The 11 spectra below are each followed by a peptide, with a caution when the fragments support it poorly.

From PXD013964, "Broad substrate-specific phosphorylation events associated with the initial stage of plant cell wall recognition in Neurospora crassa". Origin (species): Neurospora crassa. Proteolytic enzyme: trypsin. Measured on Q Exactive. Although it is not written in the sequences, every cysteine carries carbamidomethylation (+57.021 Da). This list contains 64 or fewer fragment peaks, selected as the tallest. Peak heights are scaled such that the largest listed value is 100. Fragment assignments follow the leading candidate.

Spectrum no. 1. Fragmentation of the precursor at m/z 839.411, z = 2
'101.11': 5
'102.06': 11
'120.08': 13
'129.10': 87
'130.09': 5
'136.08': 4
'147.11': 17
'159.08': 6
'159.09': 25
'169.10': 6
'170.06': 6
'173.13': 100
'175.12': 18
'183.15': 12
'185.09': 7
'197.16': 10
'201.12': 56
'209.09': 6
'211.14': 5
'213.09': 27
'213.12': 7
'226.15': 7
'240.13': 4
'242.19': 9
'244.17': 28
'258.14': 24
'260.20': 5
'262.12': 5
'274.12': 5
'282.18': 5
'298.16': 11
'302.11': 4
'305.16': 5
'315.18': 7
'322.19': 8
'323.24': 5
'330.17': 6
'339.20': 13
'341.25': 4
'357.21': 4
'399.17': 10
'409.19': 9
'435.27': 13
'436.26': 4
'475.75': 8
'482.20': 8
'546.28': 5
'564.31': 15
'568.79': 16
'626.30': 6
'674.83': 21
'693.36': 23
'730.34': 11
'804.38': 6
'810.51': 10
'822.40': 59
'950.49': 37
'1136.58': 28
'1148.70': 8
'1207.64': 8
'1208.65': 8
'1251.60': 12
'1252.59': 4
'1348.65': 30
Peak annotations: 175.12 y1 +R, 322.19 y2 +F, 435.27 y3 +I, 564.31 y4 +E, 693.36 y5 +E, 822.40 y6 +E, 950.49 y7 +K, 475.75 y7 2+, 1136.58 y8 +W, 568.79 y8 2+, 1251.60 y9 +D, 626.30 y9 2+, 1348.65 y10 +P, 674.83 y10 2+, 201.12 b2 +SL, 330.17 b3 +E, 305.16 y2-NH3, 804.38 y6-H2O, 730.34 y11-H2O 2+, 173.13 a2, 185.09 int PD-CO, 213.09 int PD, 240.13 int KE-H2O, 258.14 int KE, 274.12 int DW-CO, 302.11 int DW, 315.18 int WK, 399.17 int PDW, 101.11 imm(K), 102.06 imm(E), 120.08 imm(F), 159.09 imm(W)
Candidate: SLEPDWKEEEIFR, probability 0.99

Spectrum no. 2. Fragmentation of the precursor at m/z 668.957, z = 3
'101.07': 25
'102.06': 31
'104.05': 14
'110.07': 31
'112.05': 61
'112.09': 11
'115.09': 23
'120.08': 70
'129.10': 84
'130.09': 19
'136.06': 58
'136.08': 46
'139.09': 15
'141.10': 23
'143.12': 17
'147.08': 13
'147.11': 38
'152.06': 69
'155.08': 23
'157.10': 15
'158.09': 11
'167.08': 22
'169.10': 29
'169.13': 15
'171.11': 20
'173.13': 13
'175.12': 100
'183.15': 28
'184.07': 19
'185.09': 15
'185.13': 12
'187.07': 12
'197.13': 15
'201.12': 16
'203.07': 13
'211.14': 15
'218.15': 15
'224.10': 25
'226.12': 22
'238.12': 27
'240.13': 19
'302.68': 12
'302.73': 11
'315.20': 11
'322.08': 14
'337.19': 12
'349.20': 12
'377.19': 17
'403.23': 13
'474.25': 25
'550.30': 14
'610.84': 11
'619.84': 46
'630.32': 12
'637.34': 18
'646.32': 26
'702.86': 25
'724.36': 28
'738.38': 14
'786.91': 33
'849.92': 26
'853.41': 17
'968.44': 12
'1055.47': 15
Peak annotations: 175.12 y1 +R, 403.23 y3 +LD, 550.30 y4 +F, 637.34 y5 +S, 724.36 y6 +S, 853.41 y7 +E, 968.44 y8 +D, 1055.47 y9 +S, 158.09 y1-NH3, 240.13 b2-H2O, 102.06 a1, 112.09 imm(R-NH3), 120.08 imm(F)
Candidate: EKS[+79.9663]PSGNGLSDESSFLDR, probability 0.70; or EKSPS[+79.9663]GNGLSDESSFLDR, probability 0.20
The fragments leave the site open.

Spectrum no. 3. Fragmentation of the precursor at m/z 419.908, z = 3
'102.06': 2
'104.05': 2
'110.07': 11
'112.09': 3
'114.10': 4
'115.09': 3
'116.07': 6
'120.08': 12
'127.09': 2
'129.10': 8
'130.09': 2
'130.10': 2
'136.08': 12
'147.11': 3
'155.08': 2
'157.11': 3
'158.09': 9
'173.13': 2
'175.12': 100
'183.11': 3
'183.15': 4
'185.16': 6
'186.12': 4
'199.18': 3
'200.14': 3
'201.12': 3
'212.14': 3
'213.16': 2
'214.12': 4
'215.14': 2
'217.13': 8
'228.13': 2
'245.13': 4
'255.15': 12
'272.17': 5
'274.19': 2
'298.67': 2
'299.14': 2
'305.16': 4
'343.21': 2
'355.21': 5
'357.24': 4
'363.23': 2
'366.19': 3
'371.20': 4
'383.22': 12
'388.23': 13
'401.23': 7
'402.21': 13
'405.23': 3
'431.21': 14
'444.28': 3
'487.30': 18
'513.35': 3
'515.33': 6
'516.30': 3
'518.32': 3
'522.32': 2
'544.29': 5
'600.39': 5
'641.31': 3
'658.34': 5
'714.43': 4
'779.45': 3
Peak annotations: 175.12 y1 +R, 274.19 y2 +V, 388.23 y3 +N, 487.30 y4 +V, 600.39 y5 +I, 714.43 y6 +N, 186.12 b2 +KG, 431.21 b5 +GGM, 544.29 b6 +I, 658.34 b7 +N, 157.11 y1-H2O, 158.09 y1-NH3, 371.20 y3-NH3, 641.31 b7-NH3, 516.30 a6, 185.16 int IV-CO, 200.14 int IN-CO, 213.16 int IV, 214.12 int VN, 228.13 int IN, 104.05 imm(M), 112.09 imm(R-NH3)
Candidate: KGGGMINIVNVR, probability 0.99

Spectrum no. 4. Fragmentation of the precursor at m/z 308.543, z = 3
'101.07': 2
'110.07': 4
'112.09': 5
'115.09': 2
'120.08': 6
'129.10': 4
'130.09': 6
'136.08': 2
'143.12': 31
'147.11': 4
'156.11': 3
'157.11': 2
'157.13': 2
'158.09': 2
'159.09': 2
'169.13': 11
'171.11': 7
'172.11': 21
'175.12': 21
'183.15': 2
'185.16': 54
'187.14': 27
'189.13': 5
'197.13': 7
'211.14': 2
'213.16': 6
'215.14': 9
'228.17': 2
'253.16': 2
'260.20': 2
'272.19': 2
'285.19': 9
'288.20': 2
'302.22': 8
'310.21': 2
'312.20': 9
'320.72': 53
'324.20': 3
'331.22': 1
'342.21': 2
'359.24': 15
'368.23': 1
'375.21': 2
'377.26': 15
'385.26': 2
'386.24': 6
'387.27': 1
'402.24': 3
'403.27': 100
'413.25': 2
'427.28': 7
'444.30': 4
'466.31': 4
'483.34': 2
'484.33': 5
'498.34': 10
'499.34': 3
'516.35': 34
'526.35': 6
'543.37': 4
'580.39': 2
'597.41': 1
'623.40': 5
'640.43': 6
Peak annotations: 175.12 y1 +R, 331.22 y2 +R, 444.30 y3 +L, 543.37 y4 +V, 272.19 y4 2+, 640.43 y5 +P, 320.72 y5 2+, 377.26 y6 2+ +L, 171.11 b2 +AV, 157.11 y1-H2O, 158.09 y1-NH3, 427.28 y3-NH3, 526.35 y4-NH3, 623.40 y5-NH3, 312.20 y5-NH3 2+, 143.12 a2, 310.21 int VLP, 466.31 int PVLR, 112.09 imm(R-NH3)
Candidate: AVLPVLRR, probability 0.95

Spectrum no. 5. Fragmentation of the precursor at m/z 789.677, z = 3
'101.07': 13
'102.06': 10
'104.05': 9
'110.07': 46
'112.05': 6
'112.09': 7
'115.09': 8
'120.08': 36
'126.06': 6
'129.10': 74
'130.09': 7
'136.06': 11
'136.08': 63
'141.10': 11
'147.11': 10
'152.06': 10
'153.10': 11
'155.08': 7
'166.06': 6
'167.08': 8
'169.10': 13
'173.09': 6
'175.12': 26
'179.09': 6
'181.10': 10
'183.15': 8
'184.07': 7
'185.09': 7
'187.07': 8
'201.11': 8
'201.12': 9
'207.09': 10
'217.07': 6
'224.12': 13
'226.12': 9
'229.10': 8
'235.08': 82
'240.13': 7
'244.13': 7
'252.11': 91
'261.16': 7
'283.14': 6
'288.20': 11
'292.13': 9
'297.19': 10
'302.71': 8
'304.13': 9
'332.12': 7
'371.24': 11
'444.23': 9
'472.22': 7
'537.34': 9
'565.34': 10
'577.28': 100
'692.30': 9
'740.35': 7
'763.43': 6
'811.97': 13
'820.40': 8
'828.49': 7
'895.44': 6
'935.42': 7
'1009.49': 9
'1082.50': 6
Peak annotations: 175.12 y1 +R, 577.28 y5, 692.30 y6 +D, 820.40 y7 +K, 935.42 y8 +D, 1082.50 y9 +F, 252.11 b2 +NH, 895.44 y17-H3PO4 2+, 1009.49 y19-H3PO4 2+, 235.08 b2-NH3, 224.12 a2, 141.10 int PA-CO, 169.10 int PA, 244.13 int DK, 283.14 int PAN, 472.22 int KDPM, 104.05 imm(M), 110.07 imm(H), 112.09 imm(R-NH3), 120.08 imm(F)
Candidate: NHPMSGVLS[+79.9663]PANFDKDPMSSR, probability 0.80; or NHPMS[+79.9663]GVLSPANFDKDPMSSR, probability 0.05
The fragments leave the site open.

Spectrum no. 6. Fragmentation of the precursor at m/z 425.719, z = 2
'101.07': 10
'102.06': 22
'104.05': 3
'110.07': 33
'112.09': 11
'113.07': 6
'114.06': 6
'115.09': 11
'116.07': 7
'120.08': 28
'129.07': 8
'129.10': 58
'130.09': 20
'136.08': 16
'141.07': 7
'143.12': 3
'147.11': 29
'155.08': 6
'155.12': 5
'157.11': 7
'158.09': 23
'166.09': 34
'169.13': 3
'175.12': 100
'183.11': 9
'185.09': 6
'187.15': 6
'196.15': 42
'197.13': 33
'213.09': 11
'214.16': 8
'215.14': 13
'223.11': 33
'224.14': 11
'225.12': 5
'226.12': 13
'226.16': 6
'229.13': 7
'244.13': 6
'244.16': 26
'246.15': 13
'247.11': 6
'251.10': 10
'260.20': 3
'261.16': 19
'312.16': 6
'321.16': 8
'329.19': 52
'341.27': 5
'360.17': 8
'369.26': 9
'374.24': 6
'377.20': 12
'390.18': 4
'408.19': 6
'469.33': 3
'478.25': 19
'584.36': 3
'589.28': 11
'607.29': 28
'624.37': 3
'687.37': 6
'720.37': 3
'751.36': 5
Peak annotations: 147.11 y1 +K, 261.16 y2 +N, 374.24 y3 +L, 751.36 y6 +M[+15.9949]ET, 247.11 b2 +VM[+15.9949], 129.10 y1-H2O, 130.09 y1-NH3, 244.13 y2-NH3, 687.37 y6-CH4SO, 183.11 b2-CH4SO, 102.06 imm(E), 104.05 imm(M)
Candidate: VM[+15.9949]ETLNK, probability 0.90

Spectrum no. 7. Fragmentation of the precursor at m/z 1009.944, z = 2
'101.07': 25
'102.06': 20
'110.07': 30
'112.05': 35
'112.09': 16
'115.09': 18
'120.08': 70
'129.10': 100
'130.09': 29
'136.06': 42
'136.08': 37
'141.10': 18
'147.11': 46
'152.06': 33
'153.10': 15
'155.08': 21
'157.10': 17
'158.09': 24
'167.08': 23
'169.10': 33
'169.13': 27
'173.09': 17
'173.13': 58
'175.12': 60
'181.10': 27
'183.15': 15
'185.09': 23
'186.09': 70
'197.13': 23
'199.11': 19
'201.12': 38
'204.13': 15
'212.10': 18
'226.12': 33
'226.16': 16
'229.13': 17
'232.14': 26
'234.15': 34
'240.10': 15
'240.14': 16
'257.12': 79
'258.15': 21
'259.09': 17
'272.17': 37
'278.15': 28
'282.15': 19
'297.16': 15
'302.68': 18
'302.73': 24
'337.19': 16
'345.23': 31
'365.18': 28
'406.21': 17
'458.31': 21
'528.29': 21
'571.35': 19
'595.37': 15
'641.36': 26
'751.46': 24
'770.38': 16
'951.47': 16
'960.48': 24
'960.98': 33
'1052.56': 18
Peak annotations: 175.12 y1 +R, 232.14 y2 +G, 345.23 y3 +L, 458.31 y4 +I, 595.37 y5 +H, 751.46 y7 +GV, 1052.56 y10 +GED, 186.09 b2 +NA, 257.12 b3 +A, 240.10 b3-NH3, 158.09 a2, 229.13 a3, 102.06 imm(E), 110.07 imm(H), 112.09 imm(R-NH3)
Candidate: NAAIEGDT[+79.9663]DGEDGVHILGR, probability 0.99

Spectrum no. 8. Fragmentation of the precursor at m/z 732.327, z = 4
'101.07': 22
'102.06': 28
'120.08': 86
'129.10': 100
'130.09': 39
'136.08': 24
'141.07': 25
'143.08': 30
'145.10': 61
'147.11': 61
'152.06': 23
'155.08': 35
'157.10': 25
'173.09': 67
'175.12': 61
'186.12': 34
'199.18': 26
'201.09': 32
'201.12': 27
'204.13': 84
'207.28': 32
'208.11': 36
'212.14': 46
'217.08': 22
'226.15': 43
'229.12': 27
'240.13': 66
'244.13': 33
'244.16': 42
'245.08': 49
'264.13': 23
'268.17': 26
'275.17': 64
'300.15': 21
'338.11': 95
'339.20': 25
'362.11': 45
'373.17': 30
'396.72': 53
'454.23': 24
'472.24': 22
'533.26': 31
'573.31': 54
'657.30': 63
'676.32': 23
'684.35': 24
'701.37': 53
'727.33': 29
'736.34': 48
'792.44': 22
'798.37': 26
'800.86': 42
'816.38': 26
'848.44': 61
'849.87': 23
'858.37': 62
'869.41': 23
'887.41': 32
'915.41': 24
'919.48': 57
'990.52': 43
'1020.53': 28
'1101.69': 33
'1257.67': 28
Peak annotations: 147.11 y1 +K, 204.13 y2 +G, 275.17 y3 +A, 533.26 y5 +EE, 173.09 b2 +TA, 244.13 b3 +A, 373.17 b4 +E, 472.24 b5 +V, 816.38 b9, 887.41 b10 +A, 129.10 y1-H2O, 130.09 y1-NH3, 186.12 y2-H2O, 657.30 y12-H3PO4 2+, 736.34 y14-H3PO4 2+, 800.86 y15-H3PO4 2+, 858.37 y16-H3PO4 2+, 155.08 b2-H2O, 454.23 b5-H2O, 727.33 b8-H2O, 798.37 b9-H2O, 869.41 b10-H2O, 145.10 a2, 300.15 int AEV, 102.06 imm(E)
Candidate: TAAEVADSAALLDEGTPEDRVS[+79.9663]DEEAGK, probability 0.85; or TAAEVADSAALLDEGT[+79.9663]PEDRVSDEEAGK, probability 0.15
The fragments leave the site open.

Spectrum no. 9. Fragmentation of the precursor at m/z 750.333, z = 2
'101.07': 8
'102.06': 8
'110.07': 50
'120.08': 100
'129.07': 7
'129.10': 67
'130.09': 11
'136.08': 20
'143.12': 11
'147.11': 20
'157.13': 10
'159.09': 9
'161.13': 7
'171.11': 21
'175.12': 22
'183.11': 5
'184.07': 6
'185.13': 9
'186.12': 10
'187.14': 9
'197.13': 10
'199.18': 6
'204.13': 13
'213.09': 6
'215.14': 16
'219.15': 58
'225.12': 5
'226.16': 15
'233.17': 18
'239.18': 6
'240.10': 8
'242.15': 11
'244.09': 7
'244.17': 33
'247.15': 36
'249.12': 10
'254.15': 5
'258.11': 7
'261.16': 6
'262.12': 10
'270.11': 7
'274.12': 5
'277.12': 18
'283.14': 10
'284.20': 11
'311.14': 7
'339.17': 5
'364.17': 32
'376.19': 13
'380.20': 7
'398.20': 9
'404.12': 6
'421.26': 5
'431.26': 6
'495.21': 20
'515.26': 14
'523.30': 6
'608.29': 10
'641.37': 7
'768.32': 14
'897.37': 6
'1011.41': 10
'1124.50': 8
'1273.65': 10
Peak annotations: 147.11 y1 +K, 204.13 y2 +G, 364.17 y3 +C, 495.21 y4 +M, 608.29 y5 +L, 768.32 y6 +C, 897.37 y7 +E, 1011.41 y8 +N, 1124.50 y9 +L, 247.15 b2 +VF, 376.19 b3 +E, 129.10 y1-H2O, 130.09 y1-NH3, 186.12 y2-H2O, 219.15 a2, 404.12 int NEC, 102.06 imm(E), 120.08 imm(F)
Candidate: VFELNECLMCGK, probability 0.90

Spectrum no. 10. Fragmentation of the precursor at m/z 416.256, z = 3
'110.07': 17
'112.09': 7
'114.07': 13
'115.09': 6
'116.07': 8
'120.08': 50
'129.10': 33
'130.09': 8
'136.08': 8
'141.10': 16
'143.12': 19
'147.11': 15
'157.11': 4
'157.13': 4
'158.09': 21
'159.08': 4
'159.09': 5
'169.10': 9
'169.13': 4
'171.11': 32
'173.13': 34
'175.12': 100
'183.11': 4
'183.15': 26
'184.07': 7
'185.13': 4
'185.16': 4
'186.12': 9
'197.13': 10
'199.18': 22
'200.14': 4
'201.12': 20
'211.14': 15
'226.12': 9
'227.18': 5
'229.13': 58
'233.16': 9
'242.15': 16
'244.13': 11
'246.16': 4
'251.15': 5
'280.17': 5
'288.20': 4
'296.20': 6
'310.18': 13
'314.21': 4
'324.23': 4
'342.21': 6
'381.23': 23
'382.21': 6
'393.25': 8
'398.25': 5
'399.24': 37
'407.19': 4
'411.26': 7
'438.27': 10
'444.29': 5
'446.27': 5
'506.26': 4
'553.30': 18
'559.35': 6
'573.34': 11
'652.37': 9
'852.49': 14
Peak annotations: 147.11 y1 +K, 310.18 y2 +Y, 438.27 y3 +K, 553.30 y4 +D, 652.37 y5 +V, 852.49 y7 +SL, 169.10 b2 +AP, 129.10 y1-H2O, 130.09 y1-NH3, 141.10 a2, 136.08 imm(Y)
Candidate: APLLSLVDKYK, probability 0.90

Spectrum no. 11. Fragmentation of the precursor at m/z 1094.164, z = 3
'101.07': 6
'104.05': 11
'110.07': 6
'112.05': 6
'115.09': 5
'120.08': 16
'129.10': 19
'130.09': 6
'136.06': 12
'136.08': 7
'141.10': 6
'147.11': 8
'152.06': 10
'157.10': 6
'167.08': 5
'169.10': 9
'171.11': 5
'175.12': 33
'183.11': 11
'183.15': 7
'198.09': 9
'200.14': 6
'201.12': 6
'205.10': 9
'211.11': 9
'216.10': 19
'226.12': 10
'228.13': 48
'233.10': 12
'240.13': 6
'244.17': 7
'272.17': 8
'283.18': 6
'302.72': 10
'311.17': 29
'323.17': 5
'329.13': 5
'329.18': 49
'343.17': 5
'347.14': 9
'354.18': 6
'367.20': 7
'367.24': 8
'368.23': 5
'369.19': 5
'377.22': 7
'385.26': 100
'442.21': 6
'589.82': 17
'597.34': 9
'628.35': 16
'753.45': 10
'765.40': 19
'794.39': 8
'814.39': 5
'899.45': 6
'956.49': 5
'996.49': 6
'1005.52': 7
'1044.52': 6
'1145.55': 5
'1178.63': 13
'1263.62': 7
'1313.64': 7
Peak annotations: 175.12 y1 +R, 385.26 y3 +PL, 597.34 y5 +PD, 753.45 y6 +R, 377.22 y6 2+, 1178.63 y10, 589.82 y10 2+, 814.39 y14 2+, 228.13 b2 +IN, 329.18 b3 +T, 367.24 y3-H2O, 368.23 y3-NH3, 765.40 y14-H3PO4 2+, 211.11 b2-NH3, 311.17 b3-H2O, 442.21 b4-H2O, 200.14 a2, 198.09 int NT-H2O, 205.10 int TM-CO, 216.10 int NT, 233.10 int TM, 347.14 int NTM, 369.19 int DRP, 101.07 imm(Q), 104.05 imm(M)
Candidate: INTMVDSDAQVLAGAS[+79.9663]PGNT[+79.9663]PVNDRPDPLR, probability 0.75; or INTMVDS[+79.9663]DAQVLAGASPGNT[+79.9663]PVNDRPDPLR, probability 0.10
The fragments leave the site open.